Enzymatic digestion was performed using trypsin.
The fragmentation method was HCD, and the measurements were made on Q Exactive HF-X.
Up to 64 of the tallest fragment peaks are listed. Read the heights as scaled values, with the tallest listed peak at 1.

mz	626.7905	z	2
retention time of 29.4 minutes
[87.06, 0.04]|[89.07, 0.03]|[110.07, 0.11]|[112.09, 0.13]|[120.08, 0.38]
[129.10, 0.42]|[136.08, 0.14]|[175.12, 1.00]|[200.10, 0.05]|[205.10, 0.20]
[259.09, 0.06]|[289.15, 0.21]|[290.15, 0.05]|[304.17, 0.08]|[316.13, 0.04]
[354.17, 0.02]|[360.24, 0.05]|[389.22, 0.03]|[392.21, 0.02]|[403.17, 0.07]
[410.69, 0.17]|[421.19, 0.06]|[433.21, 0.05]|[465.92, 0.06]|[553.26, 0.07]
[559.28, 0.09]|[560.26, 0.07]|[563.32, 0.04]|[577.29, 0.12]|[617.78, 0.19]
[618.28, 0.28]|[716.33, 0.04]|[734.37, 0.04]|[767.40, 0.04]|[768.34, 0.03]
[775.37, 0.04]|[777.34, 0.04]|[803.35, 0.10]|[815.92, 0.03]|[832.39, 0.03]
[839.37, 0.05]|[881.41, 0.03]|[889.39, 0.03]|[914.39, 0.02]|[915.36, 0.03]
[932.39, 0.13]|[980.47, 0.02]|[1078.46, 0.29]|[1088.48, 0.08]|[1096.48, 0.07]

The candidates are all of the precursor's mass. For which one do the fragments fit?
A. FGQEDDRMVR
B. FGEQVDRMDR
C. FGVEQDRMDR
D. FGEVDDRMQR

Answer C: FGVEQDRMDR. Series b and y, matched ions: 4 for A, 8 for B, 11 for C and 6 for D.

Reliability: 99%
Peak labels: 112.09 -> imm. R-17; 120.08 -> imm. F; 175.12 -> y_1; 205.10 -> b_2; 290.15 -> y_2; 304.17 -> b_3; 403.17 -> y_3-18; 410.69 -> y_6^2; 421.19 -> y_3; 433.21 -> b_4; 553.26 -> y_9^2; 559.28 -> y_4-18; 560.26 -> y_4-17; 577.29 -> y_4; 617.78 -> precursor-18^2; 618.28 -> precursor-17^2; 803.35 -> y_6-17; 832.39 -> b_7; 932.39 -> y_7-17; 1078.46 -> b_9; 1088.48 -> y_9-17